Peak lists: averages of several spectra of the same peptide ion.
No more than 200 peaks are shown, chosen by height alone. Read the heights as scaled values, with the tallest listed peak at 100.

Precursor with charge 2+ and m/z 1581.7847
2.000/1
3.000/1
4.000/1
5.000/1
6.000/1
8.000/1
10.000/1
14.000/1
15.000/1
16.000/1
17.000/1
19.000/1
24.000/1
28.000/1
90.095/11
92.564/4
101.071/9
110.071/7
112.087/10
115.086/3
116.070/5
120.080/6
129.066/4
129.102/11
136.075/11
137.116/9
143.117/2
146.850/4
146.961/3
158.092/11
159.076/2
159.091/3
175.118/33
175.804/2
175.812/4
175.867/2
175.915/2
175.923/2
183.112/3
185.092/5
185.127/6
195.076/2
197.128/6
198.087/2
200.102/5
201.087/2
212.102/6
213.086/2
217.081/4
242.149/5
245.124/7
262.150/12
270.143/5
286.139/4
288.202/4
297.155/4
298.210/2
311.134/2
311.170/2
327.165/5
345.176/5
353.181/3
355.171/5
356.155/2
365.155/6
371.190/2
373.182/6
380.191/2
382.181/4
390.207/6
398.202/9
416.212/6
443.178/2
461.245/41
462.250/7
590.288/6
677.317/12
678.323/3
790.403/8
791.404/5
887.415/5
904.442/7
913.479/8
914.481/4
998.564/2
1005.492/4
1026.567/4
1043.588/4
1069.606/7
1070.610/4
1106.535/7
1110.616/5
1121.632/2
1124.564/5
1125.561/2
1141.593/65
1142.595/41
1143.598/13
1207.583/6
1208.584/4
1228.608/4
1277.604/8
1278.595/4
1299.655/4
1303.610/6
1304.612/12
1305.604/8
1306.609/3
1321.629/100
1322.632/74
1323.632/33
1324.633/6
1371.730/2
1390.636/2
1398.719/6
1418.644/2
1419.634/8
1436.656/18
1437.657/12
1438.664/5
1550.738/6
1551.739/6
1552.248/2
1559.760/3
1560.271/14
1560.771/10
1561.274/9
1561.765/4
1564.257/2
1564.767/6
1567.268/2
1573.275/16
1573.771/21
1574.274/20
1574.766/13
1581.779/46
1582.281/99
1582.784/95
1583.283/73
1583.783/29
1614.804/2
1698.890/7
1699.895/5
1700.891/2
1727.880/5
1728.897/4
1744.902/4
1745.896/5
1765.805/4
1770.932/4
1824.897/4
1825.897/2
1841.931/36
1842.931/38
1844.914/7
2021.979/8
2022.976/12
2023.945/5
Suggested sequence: SSLGAVQNRLDSAVTNLN[Deamidated]NTTTNLSEAQSR [99%]
Mods: deamidation on N18; Monoisotopic mass: 3161.5549 Da; Matched intensity: 76%; Source protein: Flagellin (fliC, P04949); Residues whose order the peaks leave open: S1-G4, V6-R9, S12-A13, T15-L17
Assignments: 101.071 [immonium Q]; 112.087 [immonium R-NH3]; 129.066 [int. GA]; 158.092 [y1-NH3]; 159.076 [int. SA]; 175.118 [y1]; 200.102 [int. AQ]; 201.087 [int. EA]; 217.081 [int. SE]; 242.149 [int. LGA]; 245.124 [y2-NH3]; 262.150 [y2]; 270.143 [b3-H2O]; 327.165 [b4-H2O]; 345.176 [b4]; 373.182 [y3-NH3]; 390.207 [y3]; 398.202 [b5-H2O]; 416.212 [b5]; 461.245 [y4]; 462.250 [y4+i]; 590.288 [y5]; 677.317 [y6]; 678.323 [y6+i]; 790.403 [y7]; 791.404 [y7+i]; 887.415 [y8-NH3]; 904.442 [y8]; 913.479 [b9]; 914.481 [b9+i]; 998.564 [a10]; 1005.492 [y9]; 1026.567 [b10]; 1106.535 [y10]; 1124.564 [b11-NH3]; 1125.561 [b11-NH3+i]; 1141.593 [b11]; 1142.595 [b11+i]; 1143.598 [b11+2i]; 1207.583 [y11]; 1208.584 [y11+i]; 1299.655 [b13]; 1303.610 [y12-H2O]; 1304.612 [y12-NH3]; 1305.604 [y12-NH3+i]; 1306.609 [y12-NH3+2i]; 1321.629 [y12]; 1322.632 [y12+i]; 1323.632 [y12+2i]; 1324.633 [y12+3i]; 1398.719 [b14]; 1418.644 [y13-H2O]; 1419.634 [y13-NH3]; 1436.656 [y13]; 1437.657 [y13+i]; 1438.664 [y13+2i]; 1573.275 [precursor-NH3^2]; 1573.771 [precursor-NH3^2+i]; 1574.274 [precursor-NH3^2+2i]; 1574.766 [precursor-NH3^2+3i]; 1581.779 [precursor^2]; 1582.281 [precursor^2+i]; 1582.784 [precursor^2+2i]; 1583.283 [precursor^2+3i]; 1824.897 [b18-NH3]; 1825.897 [b18-NH3+i]; 1841.931 [b18]; 1842.931 [b18+i]; 2021.979 [y19]; 2022.976 [y19+i]

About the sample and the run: The sample was obtained from Escherichia coli. Fragmentation method: HCD.